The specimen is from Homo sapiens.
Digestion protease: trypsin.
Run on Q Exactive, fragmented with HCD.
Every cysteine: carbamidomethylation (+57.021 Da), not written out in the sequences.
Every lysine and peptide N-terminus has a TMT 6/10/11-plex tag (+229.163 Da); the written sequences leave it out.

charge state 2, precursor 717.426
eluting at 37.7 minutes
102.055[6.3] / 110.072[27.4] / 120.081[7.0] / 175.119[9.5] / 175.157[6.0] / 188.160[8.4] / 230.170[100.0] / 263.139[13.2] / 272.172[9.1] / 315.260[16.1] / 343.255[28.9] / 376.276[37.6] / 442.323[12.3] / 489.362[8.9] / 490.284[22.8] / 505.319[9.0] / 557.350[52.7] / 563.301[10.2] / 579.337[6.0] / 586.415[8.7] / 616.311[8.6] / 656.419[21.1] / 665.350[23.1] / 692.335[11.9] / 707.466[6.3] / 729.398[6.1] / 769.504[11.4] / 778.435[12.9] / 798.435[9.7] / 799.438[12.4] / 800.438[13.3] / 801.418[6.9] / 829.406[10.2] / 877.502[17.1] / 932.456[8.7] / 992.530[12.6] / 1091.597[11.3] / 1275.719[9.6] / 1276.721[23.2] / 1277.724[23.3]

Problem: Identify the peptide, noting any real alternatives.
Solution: LVDVICEK
Match confidence: high, 99%
Could also be: none close

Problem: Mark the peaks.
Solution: immonium E (102.06) | cleaved tag (230.17) | a1 (315.26) | b1 (343.26) | y1 (376.28) | b2 (442.32) | y2 (505.32) | b3 (557.35) | b4 (656.42) | y3 (665.35) | b5 (769.50) | y4 (778.44) | y5 (877.50) | y6 (992.53) | y7 (1091.60)

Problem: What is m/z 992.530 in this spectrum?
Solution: m/z 992.530: y6, the last 6 residues (DVICEK), charge 1+.